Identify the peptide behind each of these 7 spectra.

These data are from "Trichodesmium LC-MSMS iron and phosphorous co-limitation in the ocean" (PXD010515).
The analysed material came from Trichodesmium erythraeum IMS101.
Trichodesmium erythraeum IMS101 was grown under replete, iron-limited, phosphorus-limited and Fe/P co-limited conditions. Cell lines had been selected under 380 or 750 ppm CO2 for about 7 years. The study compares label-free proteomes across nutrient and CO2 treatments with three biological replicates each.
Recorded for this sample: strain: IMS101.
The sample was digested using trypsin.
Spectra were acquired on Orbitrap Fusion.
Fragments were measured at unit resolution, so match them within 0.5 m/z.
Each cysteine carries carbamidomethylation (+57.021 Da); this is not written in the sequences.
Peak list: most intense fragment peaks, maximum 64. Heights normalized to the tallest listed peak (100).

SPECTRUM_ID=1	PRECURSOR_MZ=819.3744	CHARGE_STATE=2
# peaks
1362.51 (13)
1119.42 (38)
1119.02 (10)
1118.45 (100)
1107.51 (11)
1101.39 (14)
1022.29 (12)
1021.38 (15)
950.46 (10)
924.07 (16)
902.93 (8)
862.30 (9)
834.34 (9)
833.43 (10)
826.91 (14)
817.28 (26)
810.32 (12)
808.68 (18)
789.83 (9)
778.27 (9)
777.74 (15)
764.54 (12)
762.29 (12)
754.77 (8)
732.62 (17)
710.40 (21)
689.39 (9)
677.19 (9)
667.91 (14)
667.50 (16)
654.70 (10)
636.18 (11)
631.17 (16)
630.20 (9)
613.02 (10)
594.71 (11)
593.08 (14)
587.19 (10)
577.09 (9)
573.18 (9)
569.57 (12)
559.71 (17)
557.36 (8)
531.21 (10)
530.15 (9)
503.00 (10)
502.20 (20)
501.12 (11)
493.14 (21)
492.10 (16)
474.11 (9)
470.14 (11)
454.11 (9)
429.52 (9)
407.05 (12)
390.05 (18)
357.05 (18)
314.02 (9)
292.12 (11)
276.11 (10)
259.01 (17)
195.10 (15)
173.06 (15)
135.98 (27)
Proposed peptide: QM(ox)MLPGFGEEAQQR [near certain]
Protein match: HesA (hesA, Q9KJL3)
Position in protein: 16-29
Order not shown by the fragments: Q1-M2, G6-F7, G8-E9, A11-R14
Assignments: 259.01 is b2-NH3, 276.11 is b2, 390.05 is b3-NH3, 407.05 is b3, 492.10 is a4, 502.20 is y4, 559.71 is y10++, 631.17 is y5, 810.32 is parent-H2O++, 817.28 is y7, 1021.38 is y9, 1022.29 is y9 13C, 1101.39 is y10-NH3, 1118.45 is y10, 1362.51 is y12

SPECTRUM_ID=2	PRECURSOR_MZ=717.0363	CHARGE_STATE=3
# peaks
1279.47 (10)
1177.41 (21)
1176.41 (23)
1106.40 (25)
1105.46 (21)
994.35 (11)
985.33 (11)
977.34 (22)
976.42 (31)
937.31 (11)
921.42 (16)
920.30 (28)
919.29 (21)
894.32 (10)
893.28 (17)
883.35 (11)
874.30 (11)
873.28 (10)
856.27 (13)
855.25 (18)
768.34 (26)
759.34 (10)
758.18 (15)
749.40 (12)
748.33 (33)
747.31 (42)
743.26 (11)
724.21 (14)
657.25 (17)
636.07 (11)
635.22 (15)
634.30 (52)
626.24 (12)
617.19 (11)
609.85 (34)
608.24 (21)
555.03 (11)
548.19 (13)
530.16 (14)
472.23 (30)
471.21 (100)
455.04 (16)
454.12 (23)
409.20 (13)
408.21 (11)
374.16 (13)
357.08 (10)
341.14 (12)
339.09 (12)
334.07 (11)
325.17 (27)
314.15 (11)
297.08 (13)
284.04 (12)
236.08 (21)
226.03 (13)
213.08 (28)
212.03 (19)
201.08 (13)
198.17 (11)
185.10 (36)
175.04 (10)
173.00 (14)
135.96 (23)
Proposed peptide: VLATYPNITAEGGDLYPQAR [near certain]
Protein match: Phycobilisome protein (Tery_3240, Q10ZG9)
Position in protein: 86-105
Order not shown by the fragments: V1-L2, P6-T9, G13-D14, Q18-A19
Assignments: 135.96 is immonium Y, 175.04 is y1, 185.10 is a2, 213.08 is b2, 236.08 is y4++, 284.04 is b3, 374.16 is y3, 454.12 is y4-NH3, 471.21 is y4, 472.23 is y4 13C, 530.16 is b5-H2O, 548.19 is b5, 617.19 is y5-NH3, 634.30 is y5, 635.22 is y5 13C, 747.31 is y6, 883.35 is y16++, 919.29 is y8, 976.42 is y9, 977.34 is y9 13C, 1105.46 is y10, 1176.41 is y11, 1177.41 is y11 13C

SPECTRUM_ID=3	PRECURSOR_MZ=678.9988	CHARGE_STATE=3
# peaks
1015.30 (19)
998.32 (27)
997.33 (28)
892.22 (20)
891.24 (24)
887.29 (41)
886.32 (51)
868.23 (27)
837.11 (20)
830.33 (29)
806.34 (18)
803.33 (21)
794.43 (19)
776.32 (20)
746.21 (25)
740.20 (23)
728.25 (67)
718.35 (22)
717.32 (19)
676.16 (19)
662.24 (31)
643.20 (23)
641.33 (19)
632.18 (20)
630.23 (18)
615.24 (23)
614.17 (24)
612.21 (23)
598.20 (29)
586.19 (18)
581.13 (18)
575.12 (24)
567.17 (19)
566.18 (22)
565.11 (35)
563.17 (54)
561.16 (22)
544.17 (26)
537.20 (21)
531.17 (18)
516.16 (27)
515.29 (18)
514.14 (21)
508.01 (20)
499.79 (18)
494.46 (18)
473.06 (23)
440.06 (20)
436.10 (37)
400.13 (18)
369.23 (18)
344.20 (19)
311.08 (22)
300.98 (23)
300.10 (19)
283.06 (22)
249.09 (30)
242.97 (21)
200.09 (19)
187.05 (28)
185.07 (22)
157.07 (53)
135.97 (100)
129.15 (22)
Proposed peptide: ALADNLFYLQGTYESMAK [very likely]
Protein match: Alpha-1,4 glucan phosphorylase (Tery_3694, Q10YB9)
Position in protein: 34-51
Order not shown by the fragments: A1-L2, A3-N5, F7-Q10, G11-T12, S15-K18
Assignments: 135.97 is immonium Y, 157.07 is a2, 185.07 is b2, 200.09 is y2-H2O, 283.06 is y5++, 436.10 is y4, 565.11 is y5, 575.12 is b10++, 598.20 is b6, 717.32 is a7, 728.25 is y6, 776.32 is y13++, 886.32 is y8, 997.33 is y9-NH3

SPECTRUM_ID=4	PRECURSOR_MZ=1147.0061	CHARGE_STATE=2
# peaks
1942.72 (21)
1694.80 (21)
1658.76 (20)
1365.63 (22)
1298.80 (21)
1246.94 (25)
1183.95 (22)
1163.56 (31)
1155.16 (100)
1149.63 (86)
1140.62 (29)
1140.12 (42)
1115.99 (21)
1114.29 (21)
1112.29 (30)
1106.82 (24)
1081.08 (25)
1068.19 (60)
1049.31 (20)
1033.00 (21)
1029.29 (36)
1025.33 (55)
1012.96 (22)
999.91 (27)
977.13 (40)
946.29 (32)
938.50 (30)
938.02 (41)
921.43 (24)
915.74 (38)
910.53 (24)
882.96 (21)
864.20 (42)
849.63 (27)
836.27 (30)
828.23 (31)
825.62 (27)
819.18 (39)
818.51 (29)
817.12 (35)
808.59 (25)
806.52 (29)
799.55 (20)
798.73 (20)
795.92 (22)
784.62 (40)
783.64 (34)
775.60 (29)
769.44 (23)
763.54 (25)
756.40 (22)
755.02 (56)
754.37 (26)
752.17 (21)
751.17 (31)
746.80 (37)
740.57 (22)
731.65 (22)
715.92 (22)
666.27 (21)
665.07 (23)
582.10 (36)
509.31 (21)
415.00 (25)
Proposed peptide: IGEVHEGAATTDFM(ox)EQEQER [very likely]
Protein match: Elongation factor G 2 (fusA2, Q10W80)
Position in protein: 38-57
Order not shown by the fragments: I1-A8, T10-D12, F13-M14, E15-R20
Assignments: 751.17 is y12++, 818.51 is y6, 864.20 is b9, 1112.29 is y8, 1163.56 is b12-H2O

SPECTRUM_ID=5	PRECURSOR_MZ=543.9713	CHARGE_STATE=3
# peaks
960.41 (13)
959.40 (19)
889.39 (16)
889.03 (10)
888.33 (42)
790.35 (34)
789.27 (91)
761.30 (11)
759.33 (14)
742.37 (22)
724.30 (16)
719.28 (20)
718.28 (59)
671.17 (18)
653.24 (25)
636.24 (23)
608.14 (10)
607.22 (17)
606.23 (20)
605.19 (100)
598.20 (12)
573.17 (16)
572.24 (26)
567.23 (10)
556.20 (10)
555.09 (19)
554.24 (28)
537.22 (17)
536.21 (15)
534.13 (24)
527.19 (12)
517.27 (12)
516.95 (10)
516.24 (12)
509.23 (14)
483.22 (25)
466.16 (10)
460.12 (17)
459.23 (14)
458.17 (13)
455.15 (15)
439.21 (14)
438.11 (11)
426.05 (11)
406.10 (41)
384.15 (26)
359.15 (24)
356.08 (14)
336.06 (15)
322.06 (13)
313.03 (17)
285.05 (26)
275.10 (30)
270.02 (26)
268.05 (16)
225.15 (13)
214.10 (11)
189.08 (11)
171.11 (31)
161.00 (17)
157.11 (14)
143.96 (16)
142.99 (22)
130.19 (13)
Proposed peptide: STVAVNVAVALAQMGAK [near certain]
Protein match: Iron-sulfur cluster carrier protein (Tery_1165, Q116P8)
Position in protein: 115-131
Order not shown by the fragments: S1-A4, G15-K17
Assignments: 161.00 is a2, 270.02 is b3-H2O, 275.10 is y3, 359.15 is b4, 406.10 is y4, 458.17 is b5, 534.13 is y5, 572.24 is b6, 605.19 is y6, 606.23 is y6 13C, 636.24 is y13++, 653.24 is b7-H2O, 671.17 is b7, 718.28 is y7, 719.28 is y7 13C, 724.30 is b8-H2O, 742.37 is b8 or b16++, 789.27 is y8, 790.35 is y8 13C, 888.33 is y9, 959.40 is y10, 960.41 is y10 13C

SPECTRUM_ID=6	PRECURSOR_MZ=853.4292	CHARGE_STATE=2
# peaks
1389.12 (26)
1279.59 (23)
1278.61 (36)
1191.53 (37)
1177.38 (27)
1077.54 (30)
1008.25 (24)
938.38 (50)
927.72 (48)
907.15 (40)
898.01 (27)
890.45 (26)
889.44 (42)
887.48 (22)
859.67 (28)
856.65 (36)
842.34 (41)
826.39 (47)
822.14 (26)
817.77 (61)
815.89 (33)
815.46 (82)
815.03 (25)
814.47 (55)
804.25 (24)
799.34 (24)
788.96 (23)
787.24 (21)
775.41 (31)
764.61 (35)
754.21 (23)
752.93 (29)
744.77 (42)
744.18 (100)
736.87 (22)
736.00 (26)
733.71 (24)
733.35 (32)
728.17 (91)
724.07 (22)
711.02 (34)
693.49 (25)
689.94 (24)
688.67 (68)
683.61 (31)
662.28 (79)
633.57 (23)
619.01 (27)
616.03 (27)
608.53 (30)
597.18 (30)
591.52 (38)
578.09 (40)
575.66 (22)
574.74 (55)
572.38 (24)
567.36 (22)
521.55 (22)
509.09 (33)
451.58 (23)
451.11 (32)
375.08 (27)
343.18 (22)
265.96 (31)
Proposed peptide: NANQSNSTNISSLVTR [very likely]
Protein match: Thioredoxin domain (Tery_1504, Q115N4)
Position in protein: 2-17
Order not shown by the fragments: N1-Q4, S7-T8, S11-L13, V14-R16
Assignments: 375.08 is y3, 662.28 is y6, 775.41 is y7, 799.34 is b8-H2O, 889.44 is y8, 890.45 is y8 13C, 1077.54 is y10, 1191.53 is y11, 1278.61 is y12, 1279.59 is y12 13C

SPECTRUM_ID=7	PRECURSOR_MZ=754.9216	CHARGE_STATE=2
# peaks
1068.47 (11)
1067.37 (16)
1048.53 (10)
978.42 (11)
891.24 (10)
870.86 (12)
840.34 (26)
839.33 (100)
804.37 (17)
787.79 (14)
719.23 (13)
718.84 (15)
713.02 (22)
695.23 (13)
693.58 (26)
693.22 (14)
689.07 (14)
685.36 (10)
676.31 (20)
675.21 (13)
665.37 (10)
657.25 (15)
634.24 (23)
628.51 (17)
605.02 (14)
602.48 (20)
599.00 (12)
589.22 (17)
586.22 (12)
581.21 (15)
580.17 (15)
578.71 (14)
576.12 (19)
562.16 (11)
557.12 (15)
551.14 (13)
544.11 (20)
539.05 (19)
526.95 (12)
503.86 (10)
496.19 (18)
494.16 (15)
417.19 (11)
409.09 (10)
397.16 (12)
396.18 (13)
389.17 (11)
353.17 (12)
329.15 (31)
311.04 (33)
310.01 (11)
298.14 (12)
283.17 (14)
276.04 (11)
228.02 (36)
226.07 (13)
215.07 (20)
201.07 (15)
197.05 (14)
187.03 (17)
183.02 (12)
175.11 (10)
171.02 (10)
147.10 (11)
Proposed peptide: INTILDPGVYYLK [near certain]
Protein match: Na-Ca exchanger/integrin-beta4 (Tery_1906, Q114B3)
Position in protein: 2162-2174
Order not shown by the fragments: I1-N2, L5-D6, P7-G8, Y10-L12
Assignments: 147.10 is y1, 228.02 is b2, 311.04 is b3-H2O, 329.15 is b3, 586.22 is y4, 685.36 is y5, 839.33 is y7, 840.34 is y7 13C, 1067.37 is y9